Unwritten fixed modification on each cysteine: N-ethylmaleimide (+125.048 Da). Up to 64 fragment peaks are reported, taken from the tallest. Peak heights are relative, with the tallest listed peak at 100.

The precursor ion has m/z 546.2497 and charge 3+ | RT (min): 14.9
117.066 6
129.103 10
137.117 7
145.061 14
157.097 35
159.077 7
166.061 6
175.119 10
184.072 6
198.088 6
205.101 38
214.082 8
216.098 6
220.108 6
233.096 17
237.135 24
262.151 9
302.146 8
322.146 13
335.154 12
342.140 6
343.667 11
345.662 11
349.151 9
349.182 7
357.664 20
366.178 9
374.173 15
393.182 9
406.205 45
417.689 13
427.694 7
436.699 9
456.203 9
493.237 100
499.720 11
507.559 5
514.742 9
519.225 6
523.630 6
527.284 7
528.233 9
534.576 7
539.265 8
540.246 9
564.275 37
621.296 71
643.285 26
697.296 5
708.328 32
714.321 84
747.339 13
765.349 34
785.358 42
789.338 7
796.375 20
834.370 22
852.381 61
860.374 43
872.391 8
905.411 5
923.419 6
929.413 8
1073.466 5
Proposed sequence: VHEYNAASGSGASGSSR [very strong, 99%]
Mods: none
Theoretical neutral mass: 1635.7237 Da
Cleavages seen: 14 of 16
Protein: E2 ubiquitin-conjugating enzyme (morgue, Q9Y165)
Precursor neutral mass: 1635.727 Da
Order not fixed by the main ion series: V1-H2, Y4-N5
Labelled peaks:
mz,ion
117.066,int. SG-CO
145.061,int. SG
159.077,int. AS
175.119,y1+
198.088,int. ASG-H2O
216.098,int. ASG
237.135,b2+
262.151,y2+
302.146,y7-H2O++
322.146,b5++
345.662,y8-H2O++
349.151,b6-NH3++
349.182,y3+
357.664,b6++
366.178,b3+
374.173,y9-H2O++
393.182,b7++
406.205,y4+
417.689,y10-H2O++
427.694,b8-H2O++
436.699,b8++
456.203,b9-H2O++
493.237,y5+
499.720,b10-H2O++
528.233,b11-H2O++
540.246,prec-H2O+++
564.275,y6+
621.296,y7+
643.285,b5+
697.296,b6-NH3+
708.328,y8+
714.321,b6+
747.339,y9-H2O+
765.349,y9+
785.358,b7+
834.370,y10-H2O+
852.381,y10+
872.391,b8+
905.411,y11-H2O+
923.419,y11+
929.413,b9+
1073.466,b11+

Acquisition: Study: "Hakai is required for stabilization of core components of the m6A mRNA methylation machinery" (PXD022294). The sample was obtained from Drosophila melanogaster. Recorded for this sample: strain: S2R+; material: cells; silac mix: Hakai knockdown (heavy) vs lacZ control knockdown (light), forward. Peptides were generated by digestion with trypsin. MS/MS on Q Exactive Plus, fragmentation by HCD.